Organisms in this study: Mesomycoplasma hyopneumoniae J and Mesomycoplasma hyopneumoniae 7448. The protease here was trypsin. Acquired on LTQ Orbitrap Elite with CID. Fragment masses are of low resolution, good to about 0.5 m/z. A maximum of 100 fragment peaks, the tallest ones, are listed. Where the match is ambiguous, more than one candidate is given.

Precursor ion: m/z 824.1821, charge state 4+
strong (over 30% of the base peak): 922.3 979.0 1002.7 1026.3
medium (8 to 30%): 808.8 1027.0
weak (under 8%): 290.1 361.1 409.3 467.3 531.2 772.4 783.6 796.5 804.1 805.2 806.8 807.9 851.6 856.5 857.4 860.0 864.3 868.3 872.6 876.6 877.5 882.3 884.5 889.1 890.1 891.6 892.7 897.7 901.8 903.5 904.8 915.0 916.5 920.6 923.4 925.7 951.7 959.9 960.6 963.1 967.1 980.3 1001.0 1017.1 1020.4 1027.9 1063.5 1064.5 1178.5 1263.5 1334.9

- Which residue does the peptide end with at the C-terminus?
  Arginine (R).

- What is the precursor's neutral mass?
  3292.699 Da, the result of (m/z minus 1.00728) times 4.

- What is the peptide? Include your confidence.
  AM(+15.99)AAGIPGIRVDGNDLLASYEVIKEAVDYAR (0.99)

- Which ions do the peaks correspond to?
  {"409.3": "y3", "531.2": "b6", "922.3": "y25+++", "1026.3": "y29+++ or y18-H2O++", "1027.0": "y18-NH3++"}